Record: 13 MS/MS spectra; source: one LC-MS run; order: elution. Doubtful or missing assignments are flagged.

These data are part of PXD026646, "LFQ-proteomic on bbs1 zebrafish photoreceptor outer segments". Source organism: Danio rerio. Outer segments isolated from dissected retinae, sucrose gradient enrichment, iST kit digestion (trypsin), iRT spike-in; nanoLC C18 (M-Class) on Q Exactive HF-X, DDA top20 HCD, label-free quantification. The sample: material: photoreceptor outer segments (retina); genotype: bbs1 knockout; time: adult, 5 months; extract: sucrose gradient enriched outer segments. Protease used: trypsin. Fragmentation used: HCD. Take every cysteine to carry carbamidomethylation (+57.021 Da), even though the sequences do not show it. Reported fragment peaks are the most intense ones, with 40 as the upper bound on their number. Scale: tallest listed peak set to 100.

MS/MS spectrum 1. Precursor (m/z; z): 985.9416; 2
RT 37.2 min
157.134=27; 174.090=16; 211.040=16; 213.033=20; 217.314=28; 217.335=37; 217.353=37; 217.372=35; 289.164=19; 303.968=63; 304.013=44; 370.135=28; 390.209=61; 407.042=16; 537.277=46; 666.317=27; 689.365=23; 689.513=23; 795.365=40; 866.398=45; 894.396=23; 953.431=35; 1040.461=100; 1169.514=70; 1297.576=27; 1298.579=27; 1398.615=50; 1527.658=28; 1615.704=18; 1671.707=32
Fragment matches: 289.164 (y2), 390.209 (y3), 537.277 (y4), 666.317 (y5), 795.365 (y6), 866.398 (y7), 953.431 (y8), 1040.461 (y9), 1169.514 (y10), 1297.576 (y11), 1398.615 (y12), 1527.658 (y13), 1671.707 (y15), 157.134 (a2), 1298.579 (y11 isotope)
Interpretation: AINGSETQESSAEEFTNR via the M+1 peak (99%)

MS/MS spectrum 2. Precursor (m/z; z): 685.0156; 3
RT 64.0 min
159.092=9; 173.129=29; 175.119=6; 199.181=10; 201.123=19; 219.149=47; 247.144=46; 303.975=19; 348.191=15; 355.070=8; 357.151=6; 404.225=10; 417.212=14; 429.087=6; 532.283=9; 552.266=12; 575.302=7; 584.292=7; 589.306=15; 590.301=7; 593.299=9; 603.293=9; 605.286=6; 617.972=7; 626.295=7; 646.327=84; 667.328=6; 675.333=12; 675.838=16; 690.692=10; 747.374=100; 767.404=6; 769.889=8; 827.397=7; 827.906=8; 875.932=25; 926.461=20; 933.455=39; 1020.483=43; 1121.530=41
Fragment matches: 593.299 (y6), 769.889 (y14^2+), 827.397 (y15^2+), 875.932 (y16^2+), 584.292 (y16^3+), 926.461 (y17^2+), 617.972 (y17^3+), 201.123 (b2), 159.092 (y3-18^2+), 675.333 (y7-17), 173.129 (a2), 827.906 (y15^2+ isotope)
Interpretation: TVTPDAEVYRDIVGNSTSK via the M+1 peak (85%) or none of these (15%)

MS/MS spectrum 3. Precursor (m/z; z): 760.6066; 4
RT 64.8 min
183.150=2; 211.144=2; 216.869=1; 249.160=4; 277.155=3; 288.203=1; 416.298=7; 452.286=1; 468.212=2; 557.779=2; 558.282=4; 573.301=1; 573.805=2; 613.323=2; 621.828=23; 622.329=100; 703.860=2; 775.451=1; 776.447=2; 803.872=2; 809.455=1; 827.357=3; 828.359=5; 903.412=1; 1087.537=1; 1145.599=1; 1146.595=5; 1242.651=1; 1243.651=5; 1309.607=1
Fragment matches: 803.872 (y15^2+), 903.412 (y17^2+), 211.144 (b2), 452.286 (b4), 809.455 (b7), 1087.537 (b9), 183.150 (a2)
Interpretation: IPLQPPYYDM[+15.9949]AQSESTAFTDKPN[+0.9840]SGHK (40%) or none of these (60%)

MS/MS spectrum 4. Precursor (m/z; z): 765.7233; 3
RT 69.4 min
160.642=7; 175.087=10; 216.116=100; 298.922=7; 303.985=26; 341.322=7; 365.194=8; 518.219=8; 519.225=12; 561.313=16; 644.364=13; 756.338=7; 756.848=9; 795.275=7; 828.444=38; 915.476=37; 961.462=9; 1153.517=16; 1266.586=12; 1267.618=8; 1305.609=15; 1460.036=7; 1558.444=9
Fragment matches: 644.364 (y6), 828.444 (y8), 915.476 (y9), 365.194 (b3), 561.313 (b5), 1153.517 (b11), 1266.586 (b12)
Interpretation: HNLPVSSSSEDLLSPSPLSEAK via the M+1 peak (90%)

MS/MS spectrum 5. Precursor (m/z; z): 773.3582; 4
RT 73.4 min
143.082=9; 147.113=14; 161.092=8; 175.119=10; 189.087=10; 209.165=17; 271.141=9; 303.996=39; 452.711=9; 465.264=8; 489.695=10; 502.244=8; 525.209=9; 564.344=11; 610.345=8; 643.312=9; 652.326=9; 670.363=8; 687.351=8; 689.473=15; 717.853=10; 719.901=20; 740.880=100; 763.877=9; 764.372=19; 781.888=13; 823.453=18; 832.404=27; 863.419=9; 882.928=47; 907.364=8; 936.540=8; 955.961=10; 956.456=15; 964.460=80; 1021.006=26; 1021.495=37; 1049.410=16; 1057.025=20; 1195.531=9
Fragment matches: 175.119 (y1), 610.345 (y5), 823.453 (y8), 936.540 (y9), 652.326 (y12^2+), 717.853 (y13^2+), 781.888 (y14^2+), 832.404 (y15^2+), 882.928 (y16^2+), 964.460 (y17^2+), 643.312 (y17^3+), 1021.006 (y18^2+), 189.087 (b2), 907.364 (b9), 1049.410 (b11), 955.961 (y17-17^2+), 161.092 (a2), 143.082 (internal-AA), 271.141 (internal-GAAA), 956.456 (y17-17^2+ isotope)
Interpretation: STSQDEMGAAAIYTTQMDDHLGGVAVQHR via the M+1 peak (90%)

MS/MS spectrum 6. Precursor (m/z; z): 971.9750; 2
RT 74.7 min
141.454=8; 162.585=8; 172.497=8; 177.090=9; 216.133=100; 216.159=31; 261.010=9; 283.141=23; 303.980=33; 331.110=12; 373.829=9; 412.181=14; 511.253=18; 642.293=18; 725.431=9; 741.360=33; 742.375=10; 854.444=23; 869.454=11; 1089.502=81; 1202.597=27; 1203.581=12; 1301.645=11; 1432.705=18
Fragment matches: 1089.502 (y10), 1202.597 (y11), 1301.645 (y12), 1432.705 (y13), 283.141 (b3), 412.181 (b4), 511.253 (b5), 642.293 (b6), 741.360 (b7), 854.444 (b8)
Interpretation: PGQEVMVIPSLSDEEANK (90%)

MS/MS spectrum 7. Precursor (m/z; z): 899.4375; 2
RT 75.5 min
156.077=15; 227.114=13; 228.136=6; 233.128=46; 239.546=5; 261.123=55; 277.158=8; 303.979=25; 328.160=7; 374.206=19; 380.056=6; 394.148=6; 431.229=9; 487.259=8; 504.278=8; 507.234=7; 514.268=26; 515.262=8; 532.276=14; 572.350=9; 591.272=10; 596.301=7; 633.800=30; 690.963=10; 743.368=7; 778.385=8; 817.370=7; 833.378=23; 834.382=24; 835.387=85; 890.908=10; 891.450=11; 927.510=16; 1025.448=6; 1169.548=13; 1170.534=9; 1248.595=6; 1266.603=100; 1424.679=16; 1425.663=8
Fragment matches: 596.301 (y5), 743.368 (y6), 1169.548 (y10), 1266.603 (y11), 633.800 (y11^2+), 1424.679 (y13), 261.123 (b2), 374.206 (b3), 431.229 (b4), 532.276 (b5), 1248.595 (y11-18), 514.268 (b5-18), 233.128 (a2), 504.278 (a5), 890.908 (prec-17^2+)
Interpretation: PYLGTPPVDDFYQGTK (90%)

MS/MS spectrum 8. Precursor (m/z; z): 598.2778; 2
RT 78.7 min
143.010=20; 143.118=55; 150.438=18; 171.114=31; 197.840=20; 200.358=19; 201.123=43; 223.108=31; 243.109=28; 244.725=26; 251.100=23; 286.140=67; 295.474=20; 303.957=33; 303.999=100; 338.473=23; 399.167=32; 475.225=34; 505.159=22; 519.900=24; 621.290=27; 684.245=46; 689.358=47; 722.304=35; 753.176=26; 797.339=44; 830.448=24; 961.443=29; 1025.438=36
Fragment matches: 243.109 (y2), 684.245 (y5), 797.339 (y6), 399.167 (y6^2+), 1025.438 (y8), 171.114 (b2), 286.140 (b3), 961.443 (y8-64), 143.118 (a2)
Interpretation: VADLLM[+15.9949]YMHS (55%) or VADLLMYM[+15.9949]HS (45%)

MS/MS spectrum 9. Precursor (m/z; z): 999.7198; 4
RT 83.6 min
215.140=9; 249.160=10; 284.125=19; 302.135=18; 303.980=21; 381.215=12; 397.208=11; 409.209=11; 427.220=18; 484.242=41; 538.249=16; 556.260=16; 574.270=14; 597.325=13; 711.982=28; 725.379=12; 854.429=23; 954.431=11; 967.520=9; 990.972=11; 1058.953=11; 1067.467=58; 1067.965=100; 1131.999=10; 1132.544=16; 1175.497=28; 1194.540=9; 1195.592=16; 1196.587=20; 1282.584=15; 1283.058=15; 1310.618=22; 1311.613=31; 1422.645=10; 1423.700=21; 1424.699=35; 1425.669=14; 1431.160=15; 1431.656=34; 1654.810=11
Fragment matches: 954.431 (y19^2+), 1067.467 (y21^2+), 711.982 (y21^3+), 1131.999 (y22^2+), 1175.497 (y23^2+), 1282.584 (y25^2+), 1431.160 (y28^2+), 302.135 (b3), 1132.544 (b11), 1431.656 (y14-17), 1058.953 (y21-17^2+), 1422.645 (y28-17^2+), 284.125 (b3-18), 397.208 (b4-18), 484.242 (b5-18), 427.220 (internal-LSEP), 1067.965 (y21^2+ isotope)
Interpretation: DSVLSFGQQGLPTVTLSEPEDDSAASSANHSPNHSPTGR via the M+3 peak (60%) or none of these (40%)

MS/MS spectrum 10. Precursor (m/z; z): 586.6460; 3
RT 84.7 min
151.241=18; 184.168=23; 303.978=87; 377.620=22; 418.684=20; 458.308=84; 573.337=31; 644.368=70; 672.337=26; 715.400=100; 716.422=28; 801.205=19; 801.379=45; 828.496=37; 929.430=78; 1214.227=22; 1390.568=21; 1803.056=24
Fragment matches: 458.308 (y4), 573.337 (y5), 644.368 (y6), 715.400 (y7), 828.496 (y8), 672.337 (b6), 801.379 (b7), 929.430 (b8)
Interpretation: VTRDEAEQLAADLGIR via the M+1 peak (90%)

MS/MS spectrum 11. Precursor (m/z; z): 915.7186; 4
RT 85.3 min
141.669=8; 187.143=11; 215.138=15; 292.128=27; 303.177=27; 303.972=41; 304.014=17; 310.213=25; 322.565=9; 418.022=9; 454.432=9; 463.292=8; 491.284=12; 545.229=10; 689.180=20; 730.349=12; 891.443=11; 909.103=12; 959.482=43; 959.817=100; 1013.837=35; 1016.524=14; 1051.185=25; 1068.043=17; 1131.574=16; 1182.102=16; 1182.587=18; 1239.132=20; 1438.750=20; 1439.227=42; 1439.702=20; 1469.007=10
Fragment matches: 303.177 (y2), 730.349 (y6), 1016.524 (y18^2+), 1131.574 (y20^2+), 1182.102 (y21^2+), 959.482 (y26^3+), 1013.837 (y27^3+), 215.138 (b2), 491.284 (b4), 310.213 (b3-18), 187.143 (a2), 463.292 (a4), 959.817 (y26^3+ isotope)
Interpretation: ITIYQYPSTDITETGEEITRPHIVGIQSPDQR via the M+2 peak (90%)

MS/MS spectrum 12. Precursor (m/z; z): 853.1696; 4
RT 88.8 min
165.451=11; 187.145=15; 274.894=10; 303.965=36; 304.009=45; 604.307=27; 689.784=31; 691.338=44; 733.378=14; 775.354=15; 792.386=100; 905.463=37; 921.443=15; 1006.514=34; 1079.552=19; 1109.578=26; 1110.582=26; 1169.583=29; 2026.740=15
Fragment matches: 604.307 (y5), 691.338 (y6), 792.386 (y7), 905.463 (y8), 1006.514 (y9), 1169.583 (y10), 1109.578 (b11), 733.378 (b14^2+), 775.354 (y7-17), 1110.582 (b11 isotope)
Interpretation: AALNTGMSHLILENVGESDEGVYTITSNQNTK via the M+3 peak (90%)

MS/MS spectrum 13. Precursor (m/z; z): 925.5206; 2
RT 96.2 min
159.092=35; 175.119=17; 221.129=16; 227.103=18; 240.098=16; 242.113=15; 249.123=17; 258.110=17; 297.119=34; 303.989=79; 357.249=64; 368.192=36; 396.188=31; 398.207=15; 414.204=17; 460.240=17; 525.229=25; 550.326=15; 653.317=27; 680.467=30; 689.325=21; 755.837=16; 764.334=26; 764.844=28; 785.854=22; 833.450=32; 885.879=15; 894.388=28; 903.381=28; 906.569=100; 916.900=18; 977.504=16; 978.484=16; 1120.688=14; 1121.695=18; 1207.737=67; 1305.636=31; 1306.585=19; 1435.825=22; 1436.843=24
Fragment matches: 357.249 (y3), 680.467 (y6), 906.569 (y8), 1120.688 (y10), 1207.737 (y11), 1435.825 (y13), 258.110 (b2), 414.204 (b4), 240.098 (b2-18), 297.119 (b3-18), 396.188 (b4-18), 525.229 (b5-18), 550.326 (internal-PEPLL), 1121.695 (y10 isotope)
Interpretation: EQGVEVSTLPEPLLPLK via the M+1 peak (90%)